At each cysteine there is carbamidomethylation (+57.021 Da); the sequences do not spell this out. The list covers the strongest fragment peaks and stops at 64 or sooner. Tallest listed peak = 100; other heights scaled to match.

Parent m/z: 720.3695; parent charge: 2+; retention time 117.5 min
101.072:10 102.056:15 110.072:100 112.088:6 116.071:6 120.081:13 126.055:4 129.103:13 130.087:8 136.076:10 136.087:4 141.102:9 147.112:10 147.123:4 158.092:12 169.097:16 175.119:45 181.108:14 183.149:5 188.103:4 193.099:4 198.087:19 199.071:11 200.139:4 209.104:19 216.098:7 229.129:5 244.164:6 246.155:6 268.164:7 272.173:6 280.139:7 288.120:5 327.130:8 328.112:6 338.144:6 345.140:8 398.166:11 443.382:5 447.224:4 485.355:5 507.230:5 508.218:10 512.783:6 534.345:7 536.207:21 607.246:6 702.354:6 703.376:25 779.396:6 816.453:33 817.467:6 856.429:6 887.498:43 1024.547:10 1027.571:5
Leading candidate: QSEAHALSQELAR
Posterior probability: 99%
Mods: none | Precursor mass error: +5.5 ppm | Share of listed intensity explained: 71% | Bond coverage: 8 of 12 | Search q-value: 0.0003 | Source protein: Uncharacterized protein (CHLRE_09g389150v5, A0A2K3DDM6) | Position in protein: 242-254 | Taxon: Chlamydomonas reinhardtii | Termini: one end was not made by the enzyme | Stretches of unproven order: Q1-S2, S8-L11
Annotation: 101.072 is a1, 102.056 is Imm-E, 110.072 is Imm-H, 112.088 is Imm-R-NH3, 158.092 is y1-NH3, 175.119 is y1, 181.108 is internal AH-CO, 188.103 is a2, 198.087 is b2-H2O, 199.071 is b2-NH3, 209.104 is internal AH, 216.098 is b2, 229.129 is y2-NH3, 246.155 is y2, 280.139 is internal AHA, 288.120 is internal SEA, 327.130 is b3-H2O, 328.112 is b3-NH3, 338.144 is internal EAH, 345.140 is b3, 398.166 is b4-H2O, 512.783 is y9^2+, 536.207 is b5-NH3, 607.246 is b6-NH3, 703.376 is y6, 816.453 is y7, 887.498 is y8, 1024.547 is y9

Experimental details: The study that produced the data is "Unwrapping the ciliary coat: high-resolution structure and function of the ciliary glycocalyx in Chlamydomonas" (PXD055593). Material from Chlamydomonas reinhardtii was analysed. Sample conditions: strain: M32; genotype: wild type; material: isolated cilia. Peptides were produced with trypsin as the protease. Instrument: Q Exactive HF (fragmentation by HCD).